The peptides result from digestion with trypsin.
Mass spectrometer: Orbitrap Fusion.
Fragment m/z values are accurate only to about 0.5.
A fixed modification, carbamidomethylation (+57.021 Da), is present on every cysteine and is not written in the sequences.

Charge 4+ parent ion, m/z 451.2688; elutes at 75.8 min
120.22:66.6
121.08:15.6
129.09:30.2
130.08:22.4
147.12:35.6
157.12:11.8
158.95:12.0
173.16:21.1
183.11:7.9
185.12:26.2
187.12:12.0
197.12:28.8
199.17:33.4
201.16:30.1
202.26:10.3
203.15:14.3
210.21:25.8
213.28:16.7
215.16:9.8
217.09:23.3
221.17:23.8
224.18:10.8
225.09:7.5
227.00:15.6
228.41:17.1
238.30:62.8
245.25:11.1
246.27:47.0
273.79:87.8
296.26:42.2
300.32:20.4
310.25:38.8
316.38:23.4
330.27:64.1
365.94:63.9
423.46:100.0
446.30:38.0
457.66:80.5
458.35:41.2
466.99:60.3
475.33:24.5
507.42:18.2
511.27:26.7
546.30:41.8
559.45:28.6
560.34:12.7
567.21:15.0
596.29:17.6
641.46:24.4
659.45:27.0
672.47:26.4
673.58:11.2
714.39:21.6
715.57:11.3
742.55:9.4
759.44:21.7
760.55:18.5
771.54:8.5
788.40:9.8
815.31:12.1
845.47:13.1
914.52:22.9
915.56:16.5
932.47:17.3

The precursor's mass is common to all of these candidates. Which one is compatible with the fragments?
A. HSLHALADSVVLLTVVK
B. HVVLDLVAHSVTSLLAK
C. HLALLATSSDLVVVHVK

Option A, HSLHALADSVVLLTVVK. Matched b and y ions by option: 21 for A, 4 for B and 4 for C.

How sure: 0.99
Ion assignments: 129.09 -> y1-H2O; 147.12 -> y1; 173.16 -> y3++; 197.12 -> a2; 225.09 -> b2; 238.30 -> b4++; 246.27 -> y2; 273.79 -> b5++; 310.25 -> a3; 330.27 -> b6++; 365.94 -> b7++; 423.46 -> b8++; 446.30 -> y4; 466.99 -> b9++; 475.33 -> b4; 507.42 -> b10-H2O++; 546.30 -> b5; 559.45 -> y5; 560.34 -> y5 isotope; 659.45 -> b6; 672.47 -> y6; 673.58 -> y6 isotope; 771.54 -> y7; 845.47 -> b8; 932.47 -> b9